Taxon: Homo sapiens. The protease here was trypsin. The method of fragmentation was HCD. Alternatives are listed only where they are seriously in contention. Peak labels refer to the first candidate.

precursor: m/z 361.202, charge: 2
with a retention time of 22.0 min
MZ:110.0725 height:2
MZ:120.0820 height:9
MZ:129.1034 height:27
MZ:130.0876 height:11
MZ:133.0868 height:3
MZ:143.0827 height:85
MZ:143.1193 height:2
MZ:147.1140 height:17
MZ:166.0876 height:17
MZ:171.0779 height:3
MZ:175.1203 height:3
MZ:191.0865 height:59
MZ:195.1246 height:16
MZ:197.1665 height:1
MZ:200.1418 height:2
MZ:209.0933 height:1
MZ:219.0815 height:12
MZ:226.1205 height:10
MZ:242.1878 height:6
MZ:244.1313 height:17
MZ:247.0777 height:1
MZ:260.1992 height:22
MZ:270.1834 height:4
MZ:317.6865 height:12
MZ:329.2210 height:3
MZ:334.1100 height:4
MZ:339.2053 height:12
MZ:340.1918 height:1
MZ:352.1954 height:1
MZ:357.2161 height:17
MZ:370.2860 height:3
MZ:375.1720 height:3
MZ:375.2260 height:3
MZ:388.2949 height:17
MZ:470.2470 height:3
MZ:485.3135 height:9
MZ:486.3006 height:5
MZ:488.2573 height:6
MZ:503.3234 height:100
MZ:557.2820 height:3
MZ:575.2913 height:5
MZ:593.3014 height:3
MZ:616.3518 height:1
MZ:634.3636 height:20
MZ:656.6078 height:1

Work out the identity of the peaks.
y1	147.1140
y2	260.1992
y3	388.2949
y4	503.3234
y5	634.3636
y5++	317.6865
b2	219.0815
b3	334.1100
b5	575.2913
y1-H2O	129.1034
y1-NH3	130.0876
y2-H2O	242.1878
y3-H2O	370.2860
y4-H2O	485.3135
y4-NH3	486.3006
y5-H2O	616.3518
b5-H2O	557.2820
a2	191.0865
p-H2O++	352.1954
internal-DK	244.1313
internal-MD	247.0777
internal-DKL	357.2161
internal-MDK	375.1720
internal-MDKL	488.2573

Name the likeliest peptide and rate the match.
SMDKLK, very high

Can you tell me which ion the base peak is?
The signal at m/z 503.3234 corresponds to y4, namely the last 4 residues (DKLK), charge 1+.

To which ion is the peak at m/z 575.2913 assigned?
Peak m/z 575.2913 -> b5: the first 5 residues (SMDKL), charge 1+.

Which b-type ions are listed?
b2, b3 and b5.